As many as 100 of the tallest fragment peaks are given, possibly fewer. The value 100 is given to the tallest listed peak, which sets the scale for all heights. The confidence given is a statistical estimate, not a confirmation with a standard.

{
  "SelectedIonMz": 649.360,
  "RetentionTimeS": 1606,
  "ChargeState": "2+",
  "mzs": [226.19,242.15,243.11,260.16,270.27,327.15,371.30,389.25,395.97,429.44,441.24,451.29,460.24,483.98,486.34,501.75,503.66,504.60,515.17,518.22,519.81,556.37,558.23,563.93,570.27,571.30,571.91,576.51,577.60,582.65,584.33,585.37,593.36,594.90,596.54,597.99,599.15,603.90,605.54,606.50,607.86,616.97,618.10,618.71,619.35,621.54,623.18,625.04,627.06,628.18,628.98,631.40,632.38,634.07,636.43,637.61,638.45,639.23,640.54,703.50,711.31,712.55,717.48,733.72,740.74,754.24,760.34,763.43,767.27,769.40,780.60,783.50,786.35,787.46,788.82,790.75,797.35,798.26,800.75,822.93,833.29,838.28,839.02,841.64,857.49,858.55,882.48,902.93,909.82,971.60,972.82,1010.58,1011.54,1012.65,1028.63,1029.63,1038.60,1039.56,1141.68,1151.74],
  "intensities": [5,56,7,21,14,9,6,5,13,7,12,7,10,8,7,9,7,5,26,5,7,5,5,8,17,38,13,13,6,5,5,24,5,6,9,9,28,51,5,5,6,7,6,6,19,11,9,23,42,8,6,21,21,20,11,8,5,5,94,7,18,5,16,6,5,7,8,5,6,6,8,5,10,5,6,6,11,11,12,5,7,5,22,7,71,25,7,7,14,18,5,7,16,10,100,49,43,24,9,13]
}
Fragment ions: 242.15: a2; 260.16: y2; 270.27: b2; 327.15: b3; 371.30: y3-18; 389.25: y3; 441.24: b4; 486.34: y8^2+; 518.22: y4; 571.30: y10^2+; 576.51: b10^2+; 632.38: y5; 640.54: parent-18^2+; 763.43: b7-17; 780.60: b7; 857.49: y7; 858.55: y7 isotope; 971.60: y8; 1011.54: y9-17; 1012.65: y9-17 isotope; 1028.63: y9; 1029.63: y9 isotope; 1038.60: b9; 1039.56: b9 isotope; 1141.68: y10; 1151.74: b10
Best hit: [Carbamidomethyl]-VLGNPKNEELK - high, 85%
Modified residues: carbamidomethylation on the N-terminus
Chemical formula: C56H96N16O19
Theoretical neutral mass: 1296.7038 Da
Explained intensity: 47%
Cleavages seen: 9 of 10
Taxon: Mus musculus

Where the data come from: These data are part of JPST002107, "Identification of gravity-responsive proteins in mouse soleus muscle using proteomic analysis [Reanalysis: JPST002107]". Taxon: Mus musculus. Conditions of this sample: strain: C57BL/6J; material: soleus muscle; treatment: hypergravity. Enzyme: trypsin. MS instrument: LTQ Orbitrap Elite. Fragments were measured at unit resolution, so match them within 0.5 m/z.